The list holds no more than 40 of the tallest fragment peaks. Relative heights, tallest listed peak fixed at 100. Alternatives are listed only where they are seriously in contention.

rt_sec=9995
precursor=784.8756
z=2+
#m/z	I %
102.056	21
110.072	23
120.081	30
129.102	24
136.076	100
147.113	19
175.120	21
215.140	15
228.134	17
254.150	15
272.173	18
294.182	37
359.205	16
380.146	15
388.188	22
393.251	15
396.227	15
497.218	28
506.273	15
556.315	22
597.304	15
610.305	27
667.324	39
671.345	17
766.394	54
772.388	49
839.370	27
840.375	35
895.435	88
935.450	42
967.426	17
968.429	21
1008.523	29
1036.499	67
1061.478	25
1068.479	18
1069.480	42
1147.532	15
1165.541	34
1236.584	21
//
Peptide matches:
- (pyro)-QIYLTQSMDFSPR (prob. 99%)
Monoisotopic mass: 1567.7341 Da
Precursor error: +1.6 ppm
Share of listed intensity explained: 24%
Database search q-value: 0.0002
From protein: U3 small nucleolar RNA-associated protein 18 homolog (UTP18, A0A8V1AGS5)
Observed mass: 1567.737 Da
Identified fragments:
- imm Y, 136.076
- imm F, 120.081
- y7, 839.370
- b3, 388.188
- y1, 175.120
- y9, 1068.479
- y2, 272.173
- y8, 967.426
- y3, 359.205
- y4, 506.273

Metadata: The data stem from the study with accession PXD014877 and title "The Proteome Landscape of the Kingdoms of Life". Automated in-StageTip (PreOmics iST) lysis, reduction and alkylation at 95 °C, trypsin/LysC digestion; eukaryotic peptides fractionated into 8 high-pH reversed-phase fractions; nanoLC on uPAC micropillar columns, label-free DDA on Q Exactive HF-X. Recorded for this sample: organism: Gallus gallus; fraction: high-pH fraction 7. Proteins were subjected to digestion with trypsin. The peptide ions were fragmented by HCD.